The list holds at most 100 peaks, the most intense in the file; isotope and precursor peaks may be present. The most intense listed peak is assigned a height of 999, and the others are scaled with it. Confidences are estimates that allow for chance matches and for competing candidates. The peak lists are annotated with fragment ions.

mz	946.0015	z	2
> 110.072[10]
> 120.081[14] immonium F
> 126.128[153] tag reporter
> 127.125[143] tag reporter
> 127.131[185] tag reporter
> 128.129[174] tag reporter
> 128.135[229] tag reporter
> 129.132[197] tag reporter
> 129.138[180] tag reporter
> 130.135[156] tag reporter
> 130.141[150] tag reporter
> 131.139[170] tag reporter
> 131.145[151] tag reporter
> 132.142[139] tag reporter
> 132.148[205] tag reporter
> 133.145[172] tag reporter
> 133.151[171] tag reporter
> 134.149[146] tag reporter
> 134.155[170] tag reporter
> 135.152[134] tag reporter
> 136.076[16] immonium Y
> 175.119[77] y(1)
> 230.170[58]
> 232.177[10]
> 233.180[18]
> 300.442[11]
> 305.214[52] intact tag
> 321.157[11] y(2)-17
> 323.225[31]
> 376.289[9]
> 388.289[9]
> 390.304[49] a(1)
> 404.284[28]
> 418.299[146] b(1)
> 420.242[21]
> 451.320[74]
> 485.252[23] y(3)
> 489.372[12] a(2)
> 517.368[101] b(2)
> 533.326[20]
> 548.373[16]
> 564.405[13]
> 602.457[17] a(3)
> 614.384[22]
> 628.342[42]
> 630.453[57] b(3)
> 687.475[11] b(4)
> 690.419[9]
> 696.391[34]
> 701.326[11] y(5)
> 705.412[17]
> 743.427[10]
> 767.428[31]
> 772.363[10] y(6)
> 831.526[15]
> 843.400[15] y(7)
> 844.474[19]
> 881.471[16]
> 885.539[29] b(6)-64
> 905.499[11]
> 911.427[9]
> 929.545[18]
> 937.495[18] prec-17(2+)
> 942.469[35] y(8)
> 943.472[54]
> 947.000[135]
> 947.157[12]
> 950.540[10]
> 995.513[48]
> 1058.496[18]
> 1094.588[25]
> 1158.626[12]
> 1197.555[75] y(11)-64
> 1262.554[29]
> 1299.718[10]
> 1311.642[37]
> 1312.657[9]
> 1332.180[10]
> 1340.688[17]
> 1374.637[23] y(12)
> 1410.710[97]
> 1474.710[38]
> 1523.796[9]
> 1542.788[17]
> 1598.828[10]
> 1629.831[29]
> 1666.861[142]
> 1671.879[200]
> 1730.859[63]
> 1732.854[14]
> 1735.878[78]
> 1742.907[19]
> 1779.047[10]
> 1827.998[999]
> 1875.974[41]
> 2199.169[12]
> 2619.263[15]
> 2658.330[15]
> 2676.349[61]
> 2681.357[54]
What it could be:
  [TMTpro]-IVIGM[Oxidation]DVAASEFYR | 99%
Modified residues: a TMTpro tag on the N-terminus and oxidation on M5 | Molecular formula: C79[13C]7H136N18[15N]2O25S | Precursor mass error: +0.1 ppm | Protein match: Gamma-enolase (ENO2, P09104) | Position in protein: 240-253 | Protein's organism: Homo sapiens | Order not fixed by the main ion series: M5-D6, S10-E11, F12-Y13

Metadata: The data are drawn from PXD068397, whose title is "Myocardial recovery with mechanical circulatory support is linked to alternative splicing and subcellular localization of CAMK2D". The biological material was derived from Homo sapiens. The study seeks molecular signatures of myocardial recovery (reverse remodeling) after left ventricular assist device support in heart failure. Paired pre- and post-LVAD myocardial samples from responders and non-responders, plus non-failing control hearts, were profiled by RNA-seq and TMT proteomics and phosphoproteomics, with follow-up in rodent cardiomyocytes and engineered heart tissues. The protein sample was treated with trypsin for digestion. Acquired on Q Exactive HF-X. Processing: isotope clusters collapsed and converted to charge 1; other peaks left as measured.